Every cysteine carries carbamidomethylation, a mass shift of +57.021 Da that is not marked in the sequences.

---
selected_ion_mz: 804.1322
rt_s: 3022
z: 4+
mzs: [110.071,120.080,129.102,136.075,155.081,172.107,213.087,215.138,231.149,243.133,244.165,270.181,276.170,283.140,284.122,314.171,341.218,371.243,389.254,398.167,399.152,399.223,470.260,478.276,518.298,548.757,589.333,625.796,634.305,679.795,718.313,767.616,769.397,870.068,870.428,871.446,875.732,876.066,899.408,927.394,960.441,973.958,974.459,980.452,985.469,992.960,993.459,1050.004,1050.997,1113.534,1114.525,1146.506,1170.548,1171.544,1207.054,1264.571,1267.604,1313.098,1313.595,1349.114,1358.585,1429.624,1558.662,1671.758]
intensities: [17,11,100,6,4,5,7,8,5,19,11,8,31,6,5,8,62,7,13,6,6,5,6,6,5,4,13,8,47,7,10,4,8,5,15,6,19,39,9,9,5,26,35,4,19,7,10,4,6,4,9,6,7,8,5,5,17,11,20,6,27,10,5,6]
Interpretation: FKLEAPDADELPRSDFDPGQDTYQHPPK [0.99]
Elemental formula: C143H209N37O48 | Error: -1.7 ppm | Share of listed intensity explained: 82% | Backbone bonds with an ion: 17 of 27 | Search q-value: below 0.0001 | Source protein: Aconitate hydratase, mitochondrial (Aco2, Q99KI0) | Residues: 522-549 | Residues whose order the peaks leave open: F1-K2, D9-L11, P12-D17, D21-T22, P27-K28
Assigned peaks:
mz,ion
129.102,y1-18
341.218,y3
634.305,y11^2
876.066,y23^3 iso1
974.459,b17^2 iso1
276.170,b2
973.958,b17^2
1313.595,y23^2 iso1
875.732,y23^3
243.133,internal LE
985.469,y8
1267.604,y11
110.071,Imm-H
589.333,b5
389.254,b3
244.165,y2
120.080,Imm-F
1313.098,y23^2
993.459,y17^2 iso1
718.313,internal PRSDFD
899.408,y24^3
1171.544,y20^2
769.397,y6
215.138,internal LE-28
625.796,y11-17^2
314.171,internal LEA
213.087,internal PD
1170.548,y10
992.960,y17^2
371.243,b3-18
478.276,y4
398.167,internal DPGQ
283.140,internal PGQ
399.152,internal PDAD
1050.997,b19^2
136.075,Imm-Y
518.298,b4
870.068,b23^3
1264.571,y22^2
1207.054,y21^2
284.122,internal APD
155.081,internal PG
548.757,y9-17^2
1113.534,y9

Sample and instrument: The study's record names Homo sapiens and Mus musculus. Protein digestion was performed with trypsin. Method used for fragmentation: HCD.